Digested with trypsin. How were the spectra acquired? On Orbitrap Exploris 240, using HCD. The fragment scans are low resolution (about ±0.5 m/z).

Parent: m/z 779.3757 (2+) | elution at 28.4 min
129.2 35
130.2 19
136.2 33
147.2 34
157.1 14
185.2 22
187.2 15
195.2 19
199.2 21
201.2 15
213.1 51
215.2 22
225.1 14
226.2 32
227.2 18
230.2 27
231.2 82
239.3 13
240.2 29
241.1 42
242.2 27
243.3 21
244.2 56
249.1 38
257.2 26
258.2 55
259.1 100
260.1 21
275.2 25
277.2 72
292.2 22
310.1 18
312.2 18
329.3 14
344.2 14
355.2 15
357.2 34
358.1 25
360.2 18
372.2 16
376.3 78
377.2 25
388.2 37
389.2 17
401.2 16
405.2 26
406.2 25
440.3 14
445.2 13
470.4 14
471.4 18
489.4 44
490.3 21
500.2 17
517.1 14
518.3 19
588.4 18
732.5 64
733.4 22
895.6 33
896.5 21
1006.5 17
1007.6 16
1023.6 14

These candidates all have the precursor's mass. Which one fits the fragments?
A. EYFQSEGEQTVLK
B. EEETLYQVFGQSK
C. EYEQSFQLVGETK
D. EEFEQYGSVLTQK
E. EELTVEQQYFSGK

D - EEFEQYGSVLTQK. Matched b and y ions per candidate: 5 for A, 4 for B, 3 for C, 10 for D and 3 for E.

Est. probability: 0.99
Interpreted peaks: y1-H2O = 129.2, immonium Y = 136.2, y1 = 147.2, a2 = 231.2, b2-H2O = 241.1, y2-H2O = 257.2, y2-NH3 = 258.2, b2 = 259.1, y2 = 275.2, y3 = 376.3, y3 13C = 377.2, b3-H2O = 388.2, b3 = 406.2, y4-H2O = 471.4, y4 = 489.4, y5 = 588.4, y7 = 732.5, y7 13C = 733.4, y8 = 895.6, y8 13C = 896.5, y9-NH3 = 1006.5, y9 = 1023.6